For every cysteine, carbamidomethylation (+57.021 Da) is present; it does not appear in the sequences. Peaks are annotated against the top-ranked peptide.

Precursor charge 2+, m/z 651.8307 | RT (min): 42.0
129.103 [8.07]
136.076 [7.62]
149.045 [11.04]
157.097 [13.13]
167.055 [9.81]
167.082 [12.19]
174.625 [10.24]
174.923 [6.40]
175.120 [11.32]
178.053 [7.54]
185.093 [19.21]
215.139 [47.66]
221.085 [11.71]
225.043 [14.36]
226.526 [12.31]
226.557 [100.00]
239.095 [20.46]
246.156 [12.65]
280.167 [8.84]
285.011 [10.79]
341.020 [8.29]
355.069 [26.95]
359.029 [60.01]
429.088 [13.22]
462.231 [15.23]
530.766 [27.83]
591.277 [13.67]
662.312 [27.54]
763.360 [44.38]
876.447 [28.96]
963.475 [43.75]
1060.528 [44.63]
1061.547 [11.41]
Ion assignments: 175.120 y1; 246.156 y2; 462.231 y4; 591.277 y5; 662.312 y6; 763.360 y7; 876.447 y8; 963.475 y9; 1060.528 y10; 530.766 y10^2+; 215.139 a2; 157.097 int(PS-28); 167.082 int(PS-18); 185.093 int(PS)
Potential peptides:
1) EIPSLTAESEAR (confidence 75%)

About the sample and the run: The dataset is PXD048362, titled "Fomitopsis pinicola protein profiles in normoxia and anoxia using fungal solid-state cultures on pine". Material from Fomitopsis pinicola was analysed. Proteins run briefly into SDS-PAGE, excised as a single band, trypsin digested; peptides analysed by LC-MS/MS on an Orbitrap (Q-Exactive HF / Exploris 480). Protein cleavage by trypsin. Spectra from Orbitrap Exploris 480.